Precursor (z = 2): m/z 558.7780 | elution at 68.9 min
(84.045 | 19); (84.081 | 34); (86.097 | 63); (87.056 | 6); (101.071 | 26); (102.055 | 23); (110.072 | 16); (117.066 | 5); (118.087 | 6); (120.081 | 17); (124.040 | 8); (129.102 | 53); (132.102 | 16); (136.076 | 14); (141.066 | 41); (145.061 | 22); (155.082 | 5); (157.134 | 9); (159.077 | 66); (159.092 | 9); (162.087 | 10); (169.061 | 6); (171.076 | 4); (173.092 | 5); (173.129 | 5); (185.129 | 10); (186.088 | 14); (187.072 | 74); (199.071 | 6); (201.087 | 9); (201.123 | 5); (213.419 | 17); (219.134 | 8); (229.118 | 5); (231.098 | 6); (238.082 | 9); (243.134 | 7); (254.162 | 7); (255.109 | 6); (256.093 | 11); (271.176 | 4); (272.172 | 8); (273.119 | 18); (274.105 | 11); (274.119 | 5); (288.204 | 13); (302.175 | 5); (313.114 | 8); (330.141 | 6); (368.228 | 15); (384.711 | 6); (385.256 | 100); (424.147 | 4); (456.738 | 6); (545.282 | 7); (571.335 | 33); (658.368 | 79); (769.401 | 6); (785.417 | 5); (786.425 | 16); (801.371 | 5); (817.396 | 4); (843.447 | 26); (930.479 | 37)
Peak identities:
- y1+, 132.102
- y2+, 288.204
- y3+, 385.256
- y4+, 571.335
- y5+, 658.368
- y6+, 786.425
- y7+, 843.447
- y8+, 930.479
- b2+, 187.072
- b3+, 274.105
- y2-NH3+, 271.176
- y3-NH3+, 368.228
- y6-NH3+, 769.401
- y6-H2O++, 384.711
- y8-H2O++, 456.738
- b2-H2O+, 169.061
- b3-H2O+, 256.093
- b4-H2O+, 313.114
- a2+, 159.077
- internal SG-CO, 117.066
- internal SG, 145.061
- internal GQ, 186.088
- internal PR, 254.162
- internal SGQ-H2O, 255.109
- internal SGQ, 273.119
- internal SW, 274.119
- immonium E-H2O, 84.045
- immonium L/I, 86.097
- immonium Q, 101.071
- immonium E, 102.055
- immonium W, 159.092
Peptide: GESGQSWPRL (firm)
Modifications: none
Formula: C48H73N15O16
Calculated mass: 1115.5360 Da
Matched intensity: 68%
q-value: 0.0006
Source protein: Prostaglandin E synthase 3 (PTGES3, Q15185)
Protein positions: 80-89
Organism: Homo sapiens
Observed mass: 1115.541 Da

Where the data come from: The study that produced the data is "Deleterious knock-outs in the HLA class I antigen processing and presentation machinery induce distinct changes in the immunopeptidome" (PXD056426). The sample derives from Homo sapiens. Recorded for this sample: strain: HAP1; material: cultured cells; extract: HLA class I immunopeptides (W6/32 immunoprecipitation). The experiment did not involve protease digestion of the sample. The fragmentation method was HCD, and the measurements were made on Q Exactive HF.